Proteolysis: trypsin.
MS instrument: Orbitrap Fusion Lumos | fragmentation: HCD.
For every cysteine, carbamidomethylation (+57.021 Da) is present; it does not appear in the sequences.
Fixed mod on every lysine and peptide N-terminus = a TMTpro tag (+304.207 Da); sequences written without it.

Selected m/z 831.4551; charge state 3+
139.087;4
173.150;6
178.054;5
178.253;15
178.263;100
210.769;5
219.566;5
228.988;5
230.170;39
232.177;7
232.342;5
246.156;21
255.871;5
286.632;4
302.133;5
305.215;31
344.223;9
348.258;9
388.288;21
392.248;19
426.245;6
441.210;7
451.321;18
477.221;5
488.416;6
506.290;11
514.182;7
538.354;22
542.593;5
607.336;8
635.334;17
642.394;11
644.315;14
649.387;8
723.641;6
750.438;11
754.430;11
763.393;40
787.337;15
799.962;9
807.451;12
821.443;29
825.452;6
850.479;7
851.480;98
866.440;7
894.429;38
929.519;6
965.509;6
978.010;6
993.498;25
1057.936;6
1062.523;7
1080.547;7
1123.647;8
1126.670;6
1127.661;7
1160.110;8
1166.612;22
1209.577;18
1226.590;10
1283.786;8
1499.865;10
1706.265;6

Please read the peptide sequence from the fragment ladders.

Precursor m/z 831.4551 at 3+ works out to 2491.343 Da neutral mass.

y ladder as read from the C-terminus, with water plus a proton (19.018) as the base:
y1 451.321: +432.303 = K(+304.21)
y2 538.354: +87.033 = S
y4 754.430: +216.076 = a gap (could be D + T, or E + S, in either order)
y5 851.480: +97.050 = P
y6 1283.786: +432.306 = K(+304.21)
y8 1499.865: +216.079 = a gap (could be D + T, or E + S, in either order)
Remainder from the last y ion to MH+: 992.49 = residues not identified by this step

The b series is read from the N-terminus and starts from a proton (1.007):
b1 392.248: +391.241 = S with the terminal +304.21
b2 506.290: +114.042 = N
b3 635.334: +129.044 = E
b4 763.393: +128.059 = Q
b5 894.429: +131.036 = M
b6 993.498: +99.069 = V
b8 1209.577: +216.079 = a gap (could be D + T, or E + S, in either order)

That gives SNEQMV[216.079]KP[216.076]SK; these steps do not settle the rest.

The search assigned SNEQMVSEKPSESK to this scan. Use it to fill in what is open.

SE weighs 216.075, for the gap of 216.079.
SE weighs 216.075, for the gap of 216.076.
Its calculated mass is 2491.341 Da, and the precursor gives 2491.343.

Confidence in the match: 99%
Matched peaks:
- y1, 451.32
- y2, 538.35
- y4, 754.43
- y5, 851.48
- y5^2, 426.25
- y6, 1283.79
- y6^2, 642.39
- y8, 1499.87
- y8^2, 750.44
- y9^2, 799.96
- y11^2, 929.52
- b1, 392.25
- b2, 506.29
- b3, 635.33
- b4, 763.39
- b5, 894.43
- b6, 993.50
- b8, 1209.58
- b9^2, 821.44
- b12^2, 978.01
- y3-H2O, 649.39
- b7-H2O, 1062.52
- a3, 607.34
- a5, 866.44
- a6, 965.51
- prec-H2O^3, 825.45
- whole tag, 305.22